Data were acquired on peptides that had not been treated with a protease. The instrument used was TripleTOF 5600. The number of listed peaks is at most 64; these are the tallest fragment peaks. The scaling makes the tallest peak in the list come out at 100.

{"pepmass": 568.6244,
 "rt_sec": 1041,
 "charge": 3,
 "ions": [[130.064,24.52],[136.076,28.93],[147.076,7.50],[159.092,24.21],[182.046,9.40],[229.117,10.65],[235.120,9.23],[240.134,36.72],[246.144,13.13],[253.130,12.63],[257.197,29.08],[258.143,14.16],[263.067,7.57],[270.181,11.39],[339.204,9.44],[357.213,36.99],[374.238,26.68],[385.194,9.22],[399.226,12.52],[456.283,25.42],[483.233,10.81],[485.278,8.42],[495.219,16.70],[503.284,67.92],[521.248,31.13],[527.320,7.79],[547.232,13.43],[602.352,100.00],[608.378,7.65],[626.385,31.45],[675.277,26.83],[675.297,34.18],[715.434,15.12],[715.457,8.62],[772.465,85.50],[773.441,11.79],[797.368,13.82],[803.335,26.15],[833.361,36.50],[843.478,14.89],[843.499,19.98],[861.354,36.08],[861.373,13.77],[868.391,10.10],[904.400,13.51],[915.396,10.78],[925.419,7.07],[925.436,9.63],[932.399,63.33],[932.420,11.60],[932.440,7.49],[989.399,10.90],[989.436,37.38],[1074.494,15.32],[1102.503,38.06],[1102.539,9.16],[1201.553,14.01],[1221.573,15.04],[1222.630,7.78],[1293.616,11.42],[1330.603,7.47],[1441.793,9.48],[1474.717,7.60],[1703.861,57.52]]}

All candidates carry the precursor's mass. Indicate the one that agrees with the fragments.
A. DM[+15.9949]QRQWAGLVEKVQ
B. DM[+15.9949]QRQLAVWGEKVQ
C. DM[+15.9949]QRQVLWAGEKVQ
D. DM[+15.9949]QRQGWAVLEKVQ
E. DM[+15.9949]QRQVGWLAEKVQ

(A)

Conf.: confident, 99%
Assigned peaks: {"147.08": "y1+", "159.09": "W immonium", "229.12": "y2-NH3+", "240.13": "internal-EK-H2O", "246.14": "y2+", "258.14": "internal-EK", "263.07": "b2+", "270.18": "internal-GLV", "357.21": "y3-NH3+", "374.24": "y3+", "399.23": "internal-GLVE", "456.28": "internal-VEKV", "483.23": "b4-CH4SO+", "485.28": "y4-H2O+", "495.22": "b8++", "503.28": "y4+", "547.23": "b4+", "602.35": "y5+", "675.30": "b5+", "715.43": "y6+", "772.47": "y7+", "797.37": "b6-CH4SO+", "843.50": "y8+", "861.37": "b6+", "915.40": "b7-NH3+", "932.40": "b7+", "989.44": "b8+", "1102.50": "b9+", "1330.60": "b11+", "1441.79": "y12+", "1703.86": "prec+"}